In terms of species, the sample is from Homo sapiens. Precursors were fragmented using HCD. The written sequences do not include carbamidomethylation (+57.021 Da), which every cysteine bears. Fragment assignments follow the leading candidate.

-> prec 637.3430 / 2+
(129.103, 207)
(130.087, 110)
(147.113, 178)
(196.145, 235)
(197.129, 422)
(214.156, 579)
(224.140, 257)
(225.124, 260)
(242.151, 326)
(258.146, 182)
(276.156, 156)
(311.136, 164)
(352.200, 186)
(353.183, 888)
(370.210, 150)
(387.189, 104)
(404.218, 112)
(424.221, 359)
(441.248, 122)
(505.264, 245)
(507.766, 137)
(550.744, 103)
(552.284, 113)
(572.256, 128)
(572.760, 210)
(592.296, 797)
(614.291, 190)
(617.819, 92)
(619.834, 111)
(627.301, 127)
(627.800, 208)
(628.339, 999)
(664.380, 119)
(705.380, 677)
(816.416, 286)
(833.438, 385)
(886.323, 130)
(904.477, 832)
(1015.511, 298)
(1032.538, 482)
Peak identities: 147.113 (y1 +K) | 276.156 (y2 +E) | 404.218 (y3 +Q) | 505.264 (y4 +T) | 592.296 (y5 +S) | 705.380 (y6 +L) | 833.438 (y7 +Q) | 904.477 (y8 +A) | 1032.538 (y9 +Q) | 242.151 (b2 +QL) | 370.210 (b3 +Q) | 441.248 (b4 +A) | 129.103 (y1-H2O) | 130.087 (y1-NH3) | 258.146 (y2-H2O) | 387.189 (y3-NH3) | 816.416 (y7-NH3) | 1015.511 (y9-NH3) | 507.766 (y9-H2O^2+) | 224.140 (b2-H2O) | 225.124 (b2-NH3) | 352.200 (b3-H2O) | 353.183 (b3-NH3) | 424.221 (b4-NH3) | 552.284 (b5-NH3) | 664.380 (b6-H2O) | 214.156 (a2) | 628.339 (precursor-H2O^2+)
Potential peptides:
- QLQAQLSTQEK | 99%
Monoisotopic mass: 1272.6674 Da | Error: +3.2 ppm | Bond coverage: 9 of 10 | Taxon: Homo sapiens | Neutral mass: 1272.671 Da | Order taken from the database: Q1-L2